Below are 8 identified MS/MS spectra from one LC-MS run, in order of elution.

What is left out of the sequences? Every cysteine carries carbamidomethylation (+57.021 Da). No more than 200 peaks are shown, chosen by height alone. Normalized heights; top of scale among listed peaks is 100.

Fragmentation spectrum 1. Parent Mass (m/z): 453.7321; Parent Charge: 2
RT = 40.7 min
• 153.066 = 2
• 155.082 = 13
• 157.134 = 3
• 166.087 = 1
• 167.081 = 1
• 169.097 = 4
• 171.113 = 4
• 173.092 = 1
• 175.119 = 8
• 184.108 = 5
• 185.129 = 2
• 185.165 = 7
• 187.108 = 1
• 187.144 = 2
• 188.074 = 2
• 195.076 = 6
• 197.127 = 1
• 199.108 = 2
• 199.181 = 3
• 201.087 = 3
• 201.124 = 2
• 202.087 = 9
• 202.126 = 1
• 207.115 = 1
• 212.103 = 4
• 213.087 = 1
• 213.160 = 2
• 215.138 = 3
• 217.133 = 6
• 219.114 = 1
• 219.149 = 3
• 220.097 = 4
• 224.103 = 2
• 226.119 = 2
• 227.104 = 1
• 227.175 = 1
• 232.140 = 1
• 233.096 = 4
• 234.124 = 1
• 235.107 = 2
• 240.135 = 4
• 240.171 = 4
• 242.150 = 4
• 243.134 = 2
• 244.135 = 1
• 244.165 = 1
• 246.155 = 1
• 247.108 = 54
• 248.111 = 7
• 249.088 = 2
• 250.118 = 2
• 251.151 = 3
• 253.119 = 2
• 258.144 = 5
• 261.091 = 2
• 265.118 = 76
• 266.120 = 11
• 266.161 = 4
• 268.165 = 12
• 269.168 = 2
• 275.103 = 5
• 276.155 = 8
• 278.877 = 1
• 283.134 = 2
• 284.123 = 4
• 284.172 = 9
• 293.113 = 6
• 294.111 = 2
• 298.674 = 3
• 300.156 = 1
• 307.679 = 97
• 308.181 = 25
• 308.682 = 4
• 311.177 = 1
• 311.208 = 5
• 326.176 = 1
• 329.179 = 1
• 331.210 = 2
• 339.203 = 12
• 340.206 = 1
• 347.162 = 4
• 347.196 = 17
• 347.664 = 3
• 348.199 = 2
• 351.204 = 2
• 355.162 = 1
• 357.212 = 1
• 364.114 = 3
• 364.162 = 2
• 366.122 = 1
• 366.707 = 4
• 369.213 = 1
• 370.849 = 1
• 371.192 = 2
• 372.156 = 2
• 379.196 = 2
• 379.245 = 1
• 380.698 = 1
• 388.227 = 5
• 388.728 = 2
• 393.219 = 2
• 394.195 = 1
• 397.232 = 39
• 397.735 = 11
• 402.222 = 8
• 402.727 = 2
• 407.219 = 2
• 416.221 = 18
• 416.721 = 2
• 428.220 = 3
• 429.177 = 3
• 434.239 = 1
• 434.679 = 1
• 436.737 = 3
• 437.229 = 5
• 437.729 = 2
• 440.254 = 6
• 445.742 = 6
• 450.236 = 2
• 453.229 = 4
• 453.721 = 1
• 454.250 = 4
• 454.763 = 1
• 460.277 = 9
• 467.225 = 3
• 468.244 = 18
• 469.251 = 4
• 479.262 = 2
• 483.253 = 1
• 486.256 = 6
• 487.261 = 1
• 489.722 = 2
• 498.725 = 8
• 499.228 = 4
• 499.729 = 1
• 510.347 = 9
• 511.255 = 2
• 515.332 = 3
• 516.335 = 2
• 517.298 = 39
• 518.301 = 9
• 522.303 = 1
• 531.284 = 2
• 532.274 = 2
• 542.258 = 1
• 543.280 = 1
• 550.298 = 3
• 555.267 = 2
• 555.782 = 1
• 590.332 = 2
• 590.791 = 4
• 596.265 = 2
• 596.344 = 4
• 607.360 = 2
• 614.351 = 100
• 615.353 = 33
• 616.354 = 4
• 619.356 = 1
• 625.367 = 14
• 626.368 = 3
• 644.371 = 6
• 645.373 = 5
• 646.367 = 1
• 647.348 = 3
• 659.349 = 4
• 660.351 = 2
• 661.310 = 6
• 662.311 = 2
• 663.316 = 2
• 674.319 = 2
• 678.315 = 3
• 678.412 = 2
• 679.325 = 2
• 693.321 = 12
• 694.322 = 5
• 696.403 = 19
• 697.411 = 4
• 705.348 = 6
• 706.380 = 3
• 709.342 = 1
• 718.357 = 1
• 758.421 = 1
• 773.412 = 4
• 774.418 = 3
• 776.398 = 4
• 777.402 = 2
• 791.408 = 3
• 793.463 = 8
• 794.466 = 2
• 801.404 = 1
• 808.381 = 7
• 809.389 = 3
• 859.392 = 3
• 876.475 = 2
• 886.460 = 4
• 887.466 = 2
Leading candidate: EYPGLAEK 0.99
Peaks accounted for: y6 at 614.351 | y6^2+ at 307.679 | a2 at 265.118 | y5 at 517.298 | y6 isotope at 615.353 | y6^2+ isotope at 308.181 | int. PGLAE at 468.244 | y3 at 347.196 | int. PG at 155.082 | int. PGLA at 339.203 | int. PGL at 268.165 | a2 isotope at 266.120 | y5 isotope at 518.301 | y4 at 460.277 | y2 at 276.155 | b2 at 293.113 | y2-18 at 258.144 | b2-18 at 275.103 | int. PGLAE isotope at 469.251 | int. GLA at 242.150 | y6^2+ 2nd isotope at 308.682 | int. GL at 171.113 | y6-18 at 596.344 | y6 2nd isotope at 616.354 | int. LA-28 at 157.134 | int. AE at 201.087 | b4-18 at 429.177 | y6-18^2+ at 298.674 | y3 isotope at 348.199 | b3-18 at 372.156 | int. LA at 185.129 | int. GLAE at 371.192 | int. PGL isotope at 269.168 | y7-17^2+ at 380.698 | b5-18 at 542.258 | int. PGLA isotope at 340.206 | y3-18 at 329.179 | int. AE-28 at 173.092

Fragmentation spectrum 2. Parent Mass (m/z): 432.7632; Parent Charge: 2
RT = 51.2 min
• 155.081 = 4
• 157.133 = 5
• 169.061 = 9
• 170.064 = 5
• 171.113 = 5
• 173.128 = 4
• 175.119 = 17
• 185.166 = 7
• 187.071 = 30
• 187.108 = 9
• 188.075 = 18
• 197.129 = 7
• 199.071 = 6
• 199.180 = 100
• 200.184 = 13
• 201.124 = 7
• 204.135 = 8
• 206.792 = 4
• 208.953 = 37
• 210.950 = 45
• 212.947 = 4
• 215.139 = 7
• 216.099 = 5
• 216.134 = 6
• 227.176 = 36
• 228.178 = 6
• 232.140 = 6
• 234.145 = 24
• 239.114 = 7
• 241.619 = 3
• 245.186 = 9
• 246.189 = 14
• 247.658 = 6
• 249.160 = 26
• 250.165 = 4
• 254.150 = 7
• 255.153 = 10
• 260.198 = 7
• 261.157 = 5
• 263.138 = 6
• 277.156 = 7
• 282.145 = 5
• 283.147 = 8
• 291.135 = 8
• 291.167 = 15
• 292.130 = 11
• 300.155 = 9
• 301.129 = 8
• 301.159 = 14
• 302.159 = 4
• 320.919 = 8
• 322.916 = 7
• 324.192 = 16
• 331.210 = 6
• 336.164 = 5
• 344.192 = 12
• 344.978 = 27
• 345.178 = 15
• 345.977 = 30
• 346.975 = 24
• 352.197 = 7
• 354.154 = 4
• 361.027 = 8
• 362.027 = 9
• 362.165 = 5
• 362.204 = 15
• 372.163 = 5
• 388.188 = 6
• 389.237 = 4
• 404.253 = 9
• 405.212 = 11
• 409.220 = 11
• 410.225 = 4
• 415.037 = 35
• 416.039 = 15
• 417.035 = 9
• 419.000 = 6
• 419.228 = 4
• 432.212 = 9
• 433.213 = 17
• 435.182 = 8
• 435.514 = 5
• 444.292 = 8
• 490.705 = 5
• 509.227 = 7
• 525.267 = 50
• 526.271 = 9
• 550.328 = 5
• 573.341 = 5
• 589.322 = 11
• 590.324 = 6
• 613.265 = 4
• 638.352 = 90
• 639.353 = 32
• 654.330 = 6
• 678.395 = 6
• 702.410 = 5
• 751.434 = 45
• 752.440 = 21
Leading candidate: ILIYQSK 0.99
Peaks accounted for: a2 at 199.180 | y5 at 638.352 | y4 at 525.267 | y6 at 751.434 | b2 at 227.176 | y5 isotope at 639.353 | y2 at 234.145 | y6 isotope at 752.440 | y3 at 362.204 | y3-17 at 345.178 | a2 isotope at 200.184 | y3-18 at 344.192 | int. IYQ at 405.212 | y4 isotope at 526.271 | y4^2+ at 263.138 | y2-18 at 216.134 | b2 isotope at 228.178

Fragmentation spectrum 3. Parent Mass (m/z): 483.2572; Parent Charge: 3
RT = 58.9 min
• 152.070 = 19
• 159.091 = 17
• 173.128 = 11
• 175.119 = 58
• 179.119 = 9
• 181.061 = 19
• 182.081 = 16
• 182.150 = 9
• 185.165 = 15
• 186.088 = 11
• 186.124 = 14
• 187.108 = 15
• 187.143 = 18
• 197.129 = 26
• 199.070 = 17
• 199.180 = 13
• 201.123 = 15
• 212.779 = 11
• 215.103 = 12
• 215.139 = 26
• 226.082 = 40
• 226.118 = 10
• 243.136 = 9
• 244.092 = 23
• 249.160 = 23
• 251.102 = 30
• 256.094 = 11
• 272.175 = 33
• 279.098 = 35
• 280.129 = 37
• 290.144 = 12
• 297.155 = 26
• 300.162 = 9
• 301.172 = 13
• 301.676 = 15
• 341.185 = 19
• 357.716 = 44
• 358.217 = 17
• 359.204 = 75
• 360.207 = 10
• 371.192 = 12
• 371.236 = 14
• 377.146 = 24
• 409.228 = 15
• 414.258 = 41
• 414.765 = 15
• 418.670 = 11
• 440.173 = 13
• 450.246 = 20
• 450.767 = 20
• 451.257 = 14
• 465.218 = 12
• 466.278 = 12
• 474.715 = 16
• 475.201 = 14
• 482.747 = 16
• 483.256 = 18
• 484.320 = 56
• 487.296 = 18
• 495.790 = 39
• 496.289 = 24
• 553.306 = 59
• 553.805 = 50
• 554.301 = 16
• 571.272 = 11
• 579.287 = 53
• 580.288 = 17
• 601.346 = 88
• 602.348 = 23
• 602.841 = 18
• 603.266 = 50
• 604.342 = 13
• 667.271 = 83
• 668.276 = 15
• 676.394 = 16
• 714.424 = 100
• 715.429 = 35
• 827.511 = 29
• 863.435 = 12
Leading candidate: ENVDYIINKPSR 0.99
Peaks accounted for: y6 at 714.424 | y5 at 601.346 | y3 at 359.204 | y9^2+ at 553.306 | y1 at 175.119 | y9^2+ isotope at 553.805 | y6^2+ at 357.716 | y7^2+ at 414.258 | b2-18 at 226.082 | y8^2+ at 495.790 | y6 isotope at 715.429 | y7 at 827.511 | y8^2+ isotope at 496.289 | y5 isotope at 602.348 | b2 at 244.092 | y10^2+ at 602.841 | parent^3+ at 483.256 | y4 at 487.296 | y6^2+ isotope at 358.217 | y9^2+ 2nd isotope at 554.301 | y5^2+ at 301.172 | b4-18 at 440.173 | y3 isotope at 360.207

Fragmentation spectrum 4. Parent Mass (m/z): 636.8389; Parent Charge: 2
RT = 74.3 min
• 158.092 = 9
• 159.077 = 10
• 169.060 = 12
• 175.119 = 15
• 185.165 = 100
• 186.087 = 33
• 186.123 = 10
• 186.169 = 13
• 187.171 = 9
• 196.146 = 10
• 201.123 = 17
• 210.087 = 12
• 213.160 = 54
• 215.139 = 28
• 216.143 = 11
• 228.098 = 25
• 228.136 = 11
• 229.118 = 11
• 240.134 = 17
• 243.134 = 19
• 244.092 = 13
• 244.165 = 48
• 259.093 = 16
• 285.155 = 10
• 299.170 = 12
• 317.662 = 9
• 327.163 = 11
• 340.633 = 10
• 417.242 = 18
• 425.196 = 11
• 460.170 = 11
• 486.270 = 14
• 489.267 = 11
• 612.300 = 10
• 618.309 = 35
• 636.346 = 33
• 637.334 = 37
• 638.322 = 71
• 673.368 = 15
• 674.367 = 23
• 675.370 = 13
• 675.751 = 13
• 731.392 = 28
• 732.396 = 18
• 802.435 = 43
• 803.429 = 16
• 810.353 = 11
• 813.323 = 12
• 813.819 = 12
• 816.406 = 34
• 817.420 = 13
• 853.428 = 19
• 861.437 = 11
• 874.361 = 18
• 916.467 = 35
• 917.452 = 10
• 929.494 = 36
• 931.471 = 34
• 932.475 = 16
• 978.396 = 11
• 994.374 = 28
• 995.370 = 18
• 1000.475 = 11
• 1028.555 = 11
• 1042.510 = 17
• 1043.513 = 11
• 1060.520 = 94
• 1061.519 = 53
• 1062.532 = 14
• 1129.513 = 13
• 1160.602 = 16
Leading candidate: IVEEALEEGGVK 0.99
Peaks accounted for: a2 at 185.165 | y10 at 1060.520 | b2 at 213.160 | y10 isotope at 1061.519 | y8 at 802.435 | y6 at 618.309 | y9 at 931.471 | y7 at 731.392 | y7 isotope at 732.396 | y10-18 at 1042.510 | y9 isotope at 932.475 | a2 isotope at 186.169 | int. EGG at 244.092 | y10-18 isotope at 1043.513 | y5 at 489.267

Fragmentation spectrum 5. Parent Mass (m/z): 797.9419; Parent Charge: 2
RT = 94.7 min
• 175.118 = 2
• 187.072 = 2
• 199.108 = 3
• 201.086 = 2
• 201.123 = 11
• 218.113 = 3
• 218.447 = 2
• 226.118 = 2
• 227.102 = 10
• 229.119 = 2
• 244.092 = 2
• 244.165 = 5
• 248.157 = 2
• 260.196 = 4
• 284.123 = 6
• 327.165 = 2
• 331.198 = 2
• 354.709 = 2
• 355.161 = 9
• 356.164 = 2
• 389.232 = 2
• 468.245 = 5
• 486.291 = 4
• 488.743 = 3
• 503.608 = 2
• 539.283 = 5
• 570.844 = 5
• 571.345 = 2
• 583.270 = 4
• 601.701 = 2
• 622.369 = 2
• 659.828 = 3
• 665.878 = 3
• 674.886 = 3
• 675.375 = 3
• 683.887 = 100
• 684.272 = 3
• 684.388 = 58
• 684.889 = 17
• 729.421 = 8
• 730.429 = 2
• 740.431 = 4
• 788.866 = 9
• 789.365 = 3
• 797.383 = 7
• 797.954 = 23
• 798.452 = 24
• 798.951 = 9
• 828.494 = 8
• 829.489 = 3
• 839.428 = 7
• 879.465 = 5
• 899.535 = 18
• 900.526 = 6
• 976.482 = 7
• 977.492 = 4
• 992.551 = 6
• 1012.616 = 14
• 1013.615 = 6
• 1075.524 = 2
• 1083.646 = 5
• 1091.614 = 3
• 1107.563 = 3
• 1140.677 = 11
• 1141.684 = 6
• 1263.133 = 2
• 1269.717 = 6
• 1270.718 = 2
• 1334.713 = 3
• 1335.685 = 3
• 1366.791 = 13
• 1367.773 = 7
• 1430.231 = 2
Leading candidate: DIPEGALAVSRPELK 0.99
Peaks accounted for: y13^2+ at 683.887 | y13^2+ isotope at 684.388 | y8 at 899.535 | y13^2+ 2nd isotope at 684.889 | y9 at 1012.616 | y13 at 1366.791 | a2 at 201.123 | y11 at 1140.677 | int. PE at 227.102 | int. PEGA at 355.161 | y7 at 828.494 | y6 at 729.421 | y12 at 1269.717 | y11 isotope at 1141.684 | int. PEG at 284.123 | y9 isotope at 1013.615 | y11^2+ at 570.844 | y10 at 1083.646 | int. PEGAL at 468.245 | int. PEGALA at 539.283 | y2 at 260.196 | y4 at 486.291 | y14^2+ at 740.431 | b6 at 583.270 | int. PE-28 at 199.108 | y13-17^2+ at 675.375 | b13 at 1335.685 | y13-18^2+ at 674.886 | b13-17^2+ at 659.828 | y6 isotope at 730.429 | b2 at 229.119 | y12 isotope at 1270.718 | y3 at 389.232 | int. EG at 187.072 | y11^2+ isotope at 571.345 | int. PEGA isotope at 356.164

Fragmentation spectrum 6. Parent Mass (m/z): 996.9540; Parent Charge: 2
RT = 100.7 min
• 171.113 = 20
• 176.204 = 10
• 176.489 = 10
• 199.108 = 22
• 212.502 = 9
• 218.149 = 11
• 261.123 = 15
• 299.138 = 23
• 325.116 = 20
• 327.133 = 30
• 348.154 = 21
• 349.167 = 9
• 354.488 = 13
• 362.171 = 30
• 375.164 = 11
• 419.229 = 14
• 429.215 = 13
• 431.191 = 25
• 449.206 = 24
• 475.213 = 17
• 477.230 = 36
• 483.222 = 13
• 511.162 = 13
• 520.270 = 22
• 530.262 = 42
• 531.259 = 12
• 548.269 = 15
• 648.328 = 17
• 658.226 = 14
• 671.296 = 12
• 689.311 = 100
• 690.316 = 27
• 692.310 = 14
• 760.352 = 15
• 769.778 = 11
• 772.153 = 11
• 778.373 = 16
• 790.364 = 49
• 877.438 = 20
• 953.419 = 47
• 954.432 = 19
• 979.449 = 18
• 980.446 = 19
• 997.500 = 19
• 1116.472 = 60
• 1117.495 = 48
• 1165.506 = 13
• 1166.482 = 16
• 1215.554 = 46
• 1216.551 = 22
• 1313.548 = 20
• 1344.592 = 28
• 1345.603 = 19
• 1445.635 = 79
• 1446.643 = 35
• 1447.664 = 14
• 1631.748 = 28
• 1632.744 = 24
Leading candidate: TPYSVTEVYYTPDGSGEK 0.99
Peaks accounted for: y7 at 689.311 | y13 at 1445.635 | y10 at 1116.472 | y8 at 790.364 | y9 at 953.419 | y11 at 1215.554 | b5-18 at 530.262 | y5 at 477.230 | y13 isotope at 1446.643 | int. YY at 327.133 | b3 at 362.171 | y12 at 1344.592 | y15 at 1631.748 | y7 isotope at 690.316 | b4-18 at 431.191 | b4 at 449.206 | y15 isotope at 1632.744 | int. YY-28 at 299.138 | b2 at 199.108 | y11 isotope at 1216.551 | int. PYS at 348.154 | a2 at 171.113 | b8 at 877.438 | y12 isotope at 1345.603 | b7 at 778.373 | b5 at 548.269 | b7-18 at 760.352 | int. PY at 261.123 | y7-18 at 671.296

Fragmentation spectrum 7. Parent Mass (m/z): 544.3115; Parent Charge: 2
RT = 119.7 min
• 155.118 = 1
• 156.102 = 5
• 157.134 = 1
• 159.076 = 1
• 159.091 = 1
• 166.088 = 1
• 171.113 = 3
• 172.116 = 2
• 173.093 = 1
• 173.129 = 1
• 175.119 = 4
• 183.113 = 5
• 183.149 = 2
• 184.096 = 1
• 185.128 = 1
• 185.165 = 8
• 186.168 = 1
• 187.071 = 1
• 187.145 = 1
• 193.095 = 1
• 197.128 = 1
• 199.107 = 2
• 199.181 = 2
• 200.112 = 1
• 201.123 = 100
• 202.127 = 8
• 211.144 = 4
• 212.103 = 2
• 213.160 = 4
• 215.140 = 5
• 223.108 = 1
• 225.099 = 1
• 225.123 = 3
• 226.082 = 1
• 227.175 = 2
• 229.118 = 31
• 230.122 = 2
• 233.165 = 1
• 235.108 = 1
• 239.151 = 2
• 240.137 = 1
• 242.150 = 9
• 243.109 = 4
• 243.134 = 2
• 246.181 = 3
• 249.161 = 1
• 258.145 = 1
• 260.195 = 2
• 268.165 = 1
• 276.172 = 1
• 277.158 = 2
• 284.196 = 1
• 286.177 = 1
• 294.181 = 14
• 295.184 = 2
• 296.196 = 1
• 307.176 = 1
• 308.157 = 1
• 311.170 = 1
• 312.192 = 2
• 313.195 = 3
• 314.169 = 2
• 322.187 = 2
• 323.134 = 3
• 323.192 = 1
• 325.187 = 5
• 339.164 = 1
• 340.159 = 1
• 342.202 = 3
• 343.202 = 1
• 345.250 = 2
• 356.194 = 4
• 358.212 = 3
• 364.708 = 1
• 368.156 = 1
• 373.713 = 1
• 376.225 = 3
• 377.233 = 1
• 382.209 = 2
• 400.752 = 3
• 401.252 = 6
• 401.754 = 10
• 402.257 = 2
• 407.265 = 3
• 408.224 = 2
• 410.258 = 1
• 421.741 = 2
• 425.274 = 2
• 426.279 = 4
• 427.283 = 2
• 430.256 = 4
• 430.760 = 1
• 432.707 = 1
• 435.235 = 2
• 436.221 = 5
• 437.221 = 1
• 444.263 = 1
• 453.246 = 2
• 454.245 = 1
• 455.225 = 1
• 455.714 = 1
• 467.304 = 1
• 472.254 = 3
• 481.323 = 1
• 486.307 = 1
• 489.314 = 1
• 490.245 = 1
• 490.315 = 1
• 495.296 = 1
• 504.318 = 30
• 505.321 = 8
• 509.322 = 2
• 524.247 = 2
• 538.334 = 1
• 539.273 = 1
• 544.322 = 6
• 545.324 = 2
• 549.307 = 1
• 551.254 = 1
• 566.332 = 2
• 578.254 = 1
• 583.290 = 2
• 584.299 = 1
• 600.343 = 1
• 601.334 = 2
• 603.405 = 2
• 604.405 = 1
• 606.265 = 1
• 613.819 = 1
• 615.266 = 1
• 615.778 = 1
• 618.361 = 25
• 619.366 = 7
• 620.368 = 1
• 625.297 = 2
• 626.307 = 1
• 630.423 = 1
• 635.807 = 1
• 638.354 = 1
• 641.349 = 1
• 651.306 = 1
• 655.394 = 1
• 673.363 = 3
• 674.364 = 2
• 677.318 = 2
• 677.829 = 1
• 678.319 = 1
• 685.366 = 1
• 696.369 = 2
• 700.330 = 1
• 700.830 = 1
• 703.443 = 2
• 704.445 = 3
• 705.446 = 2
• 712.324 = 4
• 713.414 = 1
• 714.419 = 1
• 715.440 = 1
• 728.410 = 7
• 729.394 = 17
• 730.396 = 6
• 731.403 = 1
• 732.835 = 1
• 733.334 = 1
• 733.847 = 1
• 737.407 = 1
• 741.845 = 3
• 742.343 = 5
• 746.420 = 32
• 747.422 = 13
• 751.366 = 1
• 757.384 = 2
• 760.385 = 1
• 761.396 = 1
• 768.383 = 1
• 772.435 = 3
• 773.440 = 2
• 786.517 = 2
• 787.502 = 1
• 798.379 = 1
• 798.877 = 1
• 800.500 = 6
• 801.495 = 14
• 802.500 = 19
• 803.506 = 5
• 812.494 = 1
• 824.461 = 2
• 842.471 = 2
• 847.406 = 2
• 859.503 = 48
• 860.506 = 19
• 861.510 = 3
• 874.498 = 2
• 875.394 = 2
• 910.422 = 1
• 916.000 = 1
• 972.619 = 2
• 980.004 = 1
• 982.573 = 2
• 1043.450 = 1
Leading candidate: DIIQNPLFK 0.99
Peaks accounted for: a2 at 201.123 | y7 at 859.503 | y6 at 746.420 | b2 at 229.118 | y4 at 504.318 | y5 at 618.361 | y7 isotope at 860.506 | y6-17 at 729.394 | y2 at 294.181 | y6 isotope at 747.422 | int. IQ at 242.150 | y4 isotope at 505.321 | a2 isotope at 202.127 | y5 isotope at 619.366 | y6-17 isotope at 730.396 | int. NPL at 325.187 | int. QN at 243.109 | y7^2+ at 430.256 | int. IQN at 356.194 | int. PL at 211.144 | int. NPLF at 472.254 | int. PLF at 358.212 | b3 at 342.202 | y7 2nd isotope at 861.510 | y3 at 407.265 | int. IQNP at 453.246 | y5-17 at 601.334 | b2 isotope at 230.122 | y2 isotope at 295.184 | int. PL-28 at 183.149 | int. II at 227.175 | y7-17 at 842.471 | int. NP at 212.103 | int. II-28 at 199.181 | y2-17 at 277.158 | y7-17^2+ at 421.741 | int. IQNP isotope at 454.245 | y2-18 at 276.172 | b3 isotope at 343.202 | y6-17 2nd isotope at 731.403 | y7^2+ isotope at 430.760 | y4-18 at 486.307 | y5 2nd isotope at 620.368 | int. QNP at 340.159 | y6^2+ at 373.713

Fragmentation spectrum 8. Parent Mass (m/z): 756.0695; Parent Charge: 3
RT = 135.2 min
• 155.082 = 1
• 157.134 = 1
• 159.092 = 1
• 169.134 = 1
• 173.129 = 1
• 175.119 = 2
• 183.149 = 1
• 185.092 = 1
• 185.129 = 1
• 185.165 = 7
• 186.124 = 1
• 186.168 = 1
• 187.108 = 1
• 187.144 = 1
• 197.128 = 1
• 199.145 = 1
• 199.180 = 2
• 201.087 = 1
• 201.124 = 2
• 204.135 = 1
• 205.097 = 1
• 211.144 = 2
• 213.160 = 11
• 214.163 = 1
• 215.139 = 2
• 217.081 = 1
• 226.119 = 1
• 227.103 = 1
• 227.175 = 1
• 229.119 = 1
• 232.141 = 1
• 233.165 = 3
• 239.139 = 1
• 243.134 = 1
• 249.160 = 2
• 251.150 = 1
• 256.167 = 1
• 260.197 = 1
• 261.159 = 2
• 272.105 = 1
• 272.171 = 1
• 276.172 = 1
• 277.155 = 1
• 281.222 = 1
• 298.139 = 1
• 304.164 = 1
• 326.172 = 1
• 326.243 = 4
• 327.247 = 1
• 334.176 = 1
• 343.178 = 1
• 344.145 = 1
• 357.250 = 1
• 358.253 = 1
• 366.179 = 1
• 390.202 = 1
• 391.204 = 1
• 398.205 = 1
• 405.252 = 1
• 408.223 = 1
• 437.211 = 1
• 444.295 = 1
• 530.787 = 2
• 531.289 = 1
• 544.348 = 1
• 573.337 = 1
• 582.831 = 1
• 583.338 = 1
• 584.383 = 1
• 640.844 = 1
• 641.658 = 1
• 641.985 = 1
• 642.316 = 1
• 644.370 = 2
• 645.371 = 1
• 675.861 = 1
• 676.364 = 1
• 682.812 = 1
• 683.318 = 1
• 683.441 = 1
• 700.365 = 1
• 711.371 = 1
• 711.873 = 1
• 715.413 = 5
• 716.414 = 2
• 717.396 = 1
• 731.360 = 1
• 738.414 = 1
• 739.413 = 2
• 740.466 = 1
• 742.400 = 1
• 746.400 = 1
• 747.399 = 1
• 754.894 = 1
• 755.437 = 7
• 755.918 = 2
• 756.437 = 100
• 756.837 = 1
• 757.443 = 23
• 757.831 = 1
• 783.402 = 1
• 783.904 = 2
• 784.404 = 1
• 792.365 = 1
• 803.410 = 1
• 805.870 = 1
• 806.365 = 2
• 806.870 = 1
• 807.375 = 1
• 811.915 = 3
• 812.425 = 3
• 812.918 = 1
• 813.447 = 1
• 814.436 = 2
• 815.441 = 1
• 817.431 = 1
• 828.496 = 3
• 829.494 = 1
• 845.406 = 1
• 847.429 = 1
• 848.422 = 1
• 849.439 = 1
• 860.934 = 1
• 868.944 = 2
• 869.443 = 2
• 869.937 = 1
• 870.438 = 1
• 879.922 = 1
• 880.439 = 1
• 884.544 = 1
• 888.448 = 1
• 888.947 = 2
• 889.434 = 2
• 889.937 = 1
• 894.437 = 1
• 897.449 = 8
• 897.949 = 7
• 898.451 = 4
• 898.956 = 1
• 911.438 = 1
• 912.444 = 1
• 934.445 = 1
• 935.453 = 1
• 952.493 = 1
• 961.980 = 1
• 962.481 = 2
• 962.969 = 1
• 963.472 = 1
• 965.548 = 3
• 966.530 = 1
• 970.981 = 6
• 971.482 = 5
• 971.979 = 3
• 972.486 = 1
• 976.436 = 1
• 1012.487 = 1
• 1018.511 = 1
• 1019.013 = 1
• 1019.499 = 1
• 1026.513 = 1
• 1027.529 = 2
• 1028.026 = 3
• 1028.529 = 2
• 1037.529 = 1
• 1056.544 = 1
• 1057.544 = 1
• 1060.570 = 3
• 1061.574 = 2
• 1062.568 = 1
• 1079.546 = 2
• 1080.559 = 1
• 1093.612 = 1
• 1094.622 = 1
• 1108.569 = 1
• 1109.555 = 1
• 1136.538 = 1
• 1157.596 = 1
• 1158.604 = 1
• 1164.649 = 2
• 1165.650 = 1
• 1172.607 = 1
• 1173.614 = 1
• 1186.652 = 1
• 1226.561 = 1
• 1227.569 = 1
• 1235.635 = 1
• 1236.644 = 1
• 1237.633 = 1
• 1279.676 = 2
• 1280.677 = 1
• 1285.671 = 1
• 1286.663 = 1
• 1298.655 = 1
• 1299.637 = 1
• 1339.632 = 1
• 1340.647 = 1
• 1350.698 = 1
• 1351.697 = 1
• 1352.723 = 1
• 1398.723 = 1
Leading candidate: VLLFGNGGSAADAQHIAAELVGR 0.99
Peaks accounted for: b2 at 213.160 | y19^2+ at 897.449 | a2 at 185.165 | y19^2+ isotope at 897.949 | y20^2+ at 970.981 | y20^2+ isotope at 971.482 | y7 at 715.413 | y19^2+ 2nd isotope at 898.451 | b3 at 326.243 | y20^2+ 2nd isotope at 971.979 | b17^2+ at 811.915 | y9 at 965.548 | int. LF-28 at 233.165 | y8 at 828.496 | y21^2+ isotope at 1028.026 | y1 at 175.119 | int. LL-28 at 199.180 | int. LF at 261.159 | y19-17^2+ at 888.947 | int. EL-28 at 215.139 | y21^2+ at 1027.529 | y16^2+ isotope at 783.904 | y7 isotope at 716.414 | b6 at 644.370 | y18^2+ isotope at 869.443 | y21^2+ 2nd isotope at 1028.529 | y11 at 1164.649 | y18^2+ at 868.944 | y12 at 1279.676 | y20-17^2+ at 962.481 | int. LL at 227.175 | b2 isotope at 214.163 | int. EL at 243.134 | y10 at 1093.612 | y2 at 232.141 | y13 at 1350.698 | y14^2+ isotope at 711.873 | y13 isotope at 1351.697 | y16^2+ at 783.402 | a2 isotope at 186.168 | y19-18^2+ at 888.448 | y13^2+ isotope at 676.364 | y12 isotope at 1280.677 | y11 isotope at 1165.650 | y19^2+ 3rd isotope at 898.956 | y16^2+ 2nd isotope at 784.404 | y14^2+ at 711.371 | y4 at 444.295 | y5 at 573.337 | y8 isotope at 829.494 | b22-18^2+ at 1037.529 | y20-18^2+ at 961.980 | y20^2+ 3rd isotope at 972.486 | y18^2+ 2nd isotope at 869.937 | b18^2+ at 847.429 | y10 isotope at 1094.622 | y13^2+ at 675.861 | b3 isotope at 327.247 | int. FG at 205.097 | y18^2+ 3rd isotope at 870.438 | y11^2+ at 582.831 | int. IA at 185.129 | int. IA-28 at 157.134 | y21-18^2+ isotope at 1019.013 | y21-18^2+ at 1018.511 | b17-17^2+ at 803.410 | int. AE at 201.087 | b6 isotope at 645.371 | int. IAA at 256.167 | int. HI at 251.150

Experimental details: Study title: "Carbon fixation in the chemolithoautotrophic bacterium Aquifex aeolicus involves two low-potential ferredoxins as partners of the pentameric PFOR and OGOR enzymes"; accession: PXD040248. The origin of the sample is Aquifex aeolicus. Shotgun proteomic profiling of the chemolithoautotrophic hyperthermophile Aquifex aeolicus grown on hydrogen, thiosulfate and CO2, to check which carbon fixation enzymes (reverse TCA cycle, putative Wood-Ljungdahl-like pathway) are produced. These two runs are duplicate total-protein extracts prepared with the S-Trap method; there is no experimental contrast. The digesting enzyme was trypsin. Tandem mass spectra were obtained on Q Exactive by means of HCD fragmentation.